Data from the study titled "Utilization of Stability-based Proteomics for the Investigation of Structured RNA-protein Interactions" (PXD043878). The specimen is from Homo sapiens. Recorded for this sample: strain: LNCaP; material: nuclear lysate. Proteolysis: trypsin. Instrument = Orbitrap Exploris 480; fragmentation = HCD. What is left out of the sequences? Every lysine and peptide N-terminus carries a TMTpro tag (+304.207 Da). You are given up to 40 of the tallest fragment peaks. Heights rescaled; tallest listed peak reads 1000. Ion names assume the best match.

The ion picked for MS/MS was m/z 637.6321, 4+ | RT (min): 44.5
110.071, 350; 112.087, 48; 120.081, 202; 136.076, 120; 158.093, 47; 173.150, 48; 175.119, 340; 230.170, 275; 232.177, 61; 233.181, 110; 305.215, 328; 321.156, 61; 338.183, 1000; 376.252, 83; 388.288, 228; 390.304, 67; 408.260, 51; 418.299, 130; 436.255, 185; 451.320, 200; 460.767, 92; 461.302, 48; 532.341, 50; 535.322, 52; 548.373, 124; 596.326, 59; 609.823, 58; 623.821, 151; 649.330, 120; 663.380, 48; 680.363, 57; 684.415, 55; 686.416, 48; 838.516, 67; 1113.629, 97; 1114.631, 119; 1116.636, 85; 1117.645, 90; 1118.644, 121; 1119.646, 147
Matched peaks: 112.087 Imm-R-NH3; 136.076 Imm-Y; 158.093 y1-NH3; 175.119 y1; 305.215 intact tag; 321.156 y2-NH3; 338.183 y2; 390.304 a1; 418.299 b1; 649.330 y5; 684.415 b7^2
Peptide: IKATVMDVKPVDYR
Probability: 0.90
Calculated mass: 2546.5076 Da; Precursor mass error: -3.3 ppm; Bonds covered: 5 of 13; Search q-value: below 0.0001; Protein's organism: Homo sapiens; Residues whose order the peaks leave open: K2-D7, V8-K9, P10-D12